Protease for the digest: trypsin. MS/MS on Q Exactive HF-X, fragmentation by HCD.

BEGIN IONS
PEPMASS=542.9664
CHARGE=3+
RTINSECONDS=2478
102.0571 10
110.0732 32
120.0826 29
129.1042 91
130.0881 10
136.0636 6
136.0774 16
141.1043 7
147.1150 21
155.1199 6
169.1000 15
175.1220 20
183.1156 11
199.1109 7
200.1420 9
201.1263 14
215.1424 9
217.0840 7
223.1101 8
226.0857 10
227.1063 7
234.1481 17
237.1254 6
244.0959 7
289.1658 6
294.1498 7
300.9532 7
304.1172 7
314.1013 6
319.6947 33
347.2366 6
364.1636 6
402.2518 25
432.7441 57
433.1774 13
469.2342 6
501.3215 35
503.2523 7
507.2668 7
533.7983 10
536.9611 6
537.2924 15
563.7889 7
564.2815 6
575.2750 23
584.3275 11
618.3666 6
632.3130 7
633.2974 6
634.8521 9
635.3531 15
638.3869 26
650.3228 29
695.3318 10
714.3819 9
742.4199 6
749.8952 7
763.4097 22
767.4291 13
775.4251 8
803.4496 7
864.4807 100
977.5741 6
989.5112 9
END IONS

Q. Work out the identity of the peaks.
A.
- y1 +R, 175.1220
- y2 +N, 289.1658
- y3 +L, 402.2518
- y4 +V, 501.3215
- y5 +H, 638.3869
- y5^2, 319.6947
- y6 +E, 767.4291
- y7 +P, 864.4807
- y7^2, 432.7441
- y8 +I, 977.5741
- y12^2, 714.3819
- y13^2 +A, 749.8952
- b2 +KA, 200.1420
- b5 +SES, 503.2523
- b6 +F, 650.3228
- b7 +I, 763.4097
- b9 +PE, 989.5112
- b10^2 +H, 563.7889
- b2-17, 183.1156
- b6-18, 632.3130
- b6-17, 633.2974
- prec-18^3, 536.9611
- prec-17^3, 537.2924
- internal PE-28, 199.1109
- internal SE, 217.0840
- internal PE, 227.1063
- internal SES, 304.1172
- internal PEH, 364.1636
- immonium E, 102.0571
- immonium H, 110.0732
- immonium F, 120.0826

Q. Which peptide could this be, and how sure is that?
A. KASESFIPEHVLNR - very strong, 99%

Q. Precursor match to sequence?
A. Theoretical m/z 542.9581; mass error +15.2 ppm.

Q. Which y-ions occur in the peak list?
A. y1, y2, y3, y4, y5, y6, y7, y8, y12 and y13.

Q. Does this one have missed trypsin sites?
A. 1 missed: after K1.